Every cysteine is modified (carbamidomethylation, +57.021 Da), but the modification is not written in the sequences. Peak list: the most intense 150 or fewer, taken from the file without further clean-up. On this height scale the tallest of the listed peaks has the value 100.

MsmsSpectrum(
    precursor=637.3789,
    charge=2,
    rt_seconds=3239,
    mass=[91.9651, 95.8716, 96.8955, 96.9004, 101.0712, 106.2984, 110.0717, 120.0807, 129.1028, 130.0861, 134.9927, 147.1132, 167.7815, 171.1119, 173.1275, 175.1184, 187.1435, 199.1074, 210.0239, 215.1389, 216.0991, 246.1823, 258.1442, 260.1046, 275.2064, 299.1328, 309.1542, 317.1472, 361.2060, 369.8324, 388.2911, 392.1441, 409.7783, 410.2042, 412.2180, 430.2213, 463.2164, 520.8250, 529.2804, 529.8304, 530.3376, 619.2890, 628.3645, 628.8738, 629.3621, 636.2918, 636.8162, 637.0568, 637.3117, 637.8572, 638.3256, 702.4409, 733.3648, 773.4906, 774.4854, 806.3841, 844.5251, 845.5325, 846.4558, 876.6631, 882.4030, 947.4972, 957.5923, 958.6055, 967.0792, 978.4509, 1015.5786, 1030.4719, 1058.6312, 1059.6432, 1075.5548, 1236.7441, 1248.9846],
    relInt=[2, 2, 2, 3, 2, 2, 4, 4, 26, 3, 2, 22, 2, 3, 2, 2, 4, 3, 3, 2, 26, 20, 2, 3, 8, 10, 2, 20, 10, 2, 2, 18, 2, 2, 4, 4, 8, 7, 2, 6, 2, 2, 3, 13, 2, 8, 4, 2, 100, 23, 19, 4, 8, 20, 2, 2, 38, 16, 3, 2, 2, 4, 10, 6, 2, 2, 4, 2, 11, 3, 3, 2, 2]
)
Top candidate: TNTLAAQSVIKK
Conf.: very strong
PTMs: none
Formula: C55H100N16O18
Monoisotopic mass: 1272.7402 Da
Explained intensity: 43%
Backbone bonds with an ion: 8 of 11
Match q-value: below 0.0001
Organism: Mus musculus
Measured neutral mass: 1272.743 Da
Stretches of unproven order: T1-N2, Q7-V9
Fragment matches: immonium Q = 101.0712; y(1)-H2O = 129.1028; y(1)-NH3 = 130.0861; y(1) = 147.1132; internal TL-CO = 187.1435; internal TL = 215.1389; b(2) = 216.0991; y(2) = 275.2064; b(3)-H2O = 299.1328; b(3) = 317.1472; y(3) = 388.2911; b(4)-H2O = 412.2180; b(4) = 430.2213; y(10)-H2O^2 = 520.8250; y(10)^2 = 529.8304; prec-H2O^2 = 628.3645; prec-NH3^2 = 628.8738; y(6) = 702.4409; y(7) = 773.4906; y(8) = 844.5251; y(8) iso1 = 845.5325; y(9) = 957.5923

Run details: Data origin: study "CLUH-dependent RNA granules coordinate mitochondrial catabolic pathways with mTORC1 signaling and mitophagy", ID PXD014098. Sample organism: Mus musculus. Conditions of this sample: material: primary hepatocytes; genotype: liver-specific Cluh knockout. Enzymatic digestion was performed using trypsin. Tandem mass spectra were obtained on Q Exactive by means of HCD fragmentation.